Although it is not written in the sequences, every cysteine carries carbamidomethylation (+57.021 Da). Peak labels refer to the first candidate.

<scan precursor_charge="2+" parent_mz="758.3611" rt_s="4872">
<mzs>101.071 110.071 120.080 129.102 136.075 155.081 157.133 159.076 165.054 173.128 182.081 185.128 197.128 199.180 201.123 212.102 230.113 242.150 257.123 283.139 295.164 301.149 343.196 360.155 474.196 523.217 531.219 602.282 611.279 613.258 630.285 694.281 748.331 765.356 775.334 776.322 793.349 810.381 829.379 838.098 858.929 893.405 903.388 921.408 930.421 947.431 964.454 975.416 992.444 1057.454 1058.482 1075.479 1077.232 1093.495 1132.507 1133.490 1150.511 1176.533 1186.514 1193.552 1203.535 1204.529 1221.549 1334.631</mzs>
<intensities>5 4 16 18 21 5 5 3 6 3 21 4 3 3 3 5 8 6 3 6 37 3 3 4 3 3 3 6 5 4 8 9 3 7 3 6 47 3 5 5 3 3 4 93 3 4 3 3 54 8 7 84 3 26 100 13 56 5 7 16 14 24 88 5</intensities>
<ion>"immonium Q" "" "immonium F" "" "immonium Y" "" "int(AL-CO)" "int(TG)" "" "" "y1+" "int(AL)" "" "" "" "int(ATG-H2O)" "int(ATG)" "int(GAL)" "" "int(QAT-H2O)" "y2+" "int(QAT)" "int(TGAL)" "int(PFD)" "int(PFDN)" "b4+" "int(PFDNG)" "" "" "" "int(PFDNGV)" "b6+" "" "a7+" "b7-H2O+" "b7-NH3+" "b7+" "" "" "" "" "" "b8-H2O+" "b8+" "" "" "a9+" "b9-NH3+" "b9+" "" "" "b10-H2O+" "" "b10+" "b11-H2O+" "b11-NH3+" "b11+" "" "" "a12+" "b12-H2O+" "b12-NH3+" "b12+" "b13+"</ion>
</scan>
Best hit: YPFDNGVQATGALY - 80% / PYFDNGVQATGALY - 15%

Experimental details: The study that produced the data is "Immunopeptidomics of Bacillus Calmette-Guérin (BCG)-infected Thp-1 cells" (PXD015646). Sample conditions: organism: Homo sapiens infected with Mycobacterium bovis BCG; strain: THP-1; material: macrophage-like cells (PMA-differentiated); treatment: infection with BCG-GFP; extract: HLA class I-bound peptides (W6/32 immunoprecipitation); fraction: pooled odd HPLC fractions. No protease was used to prepare these peptides. The peptides were measured on Orbitrap Fusion Lumos.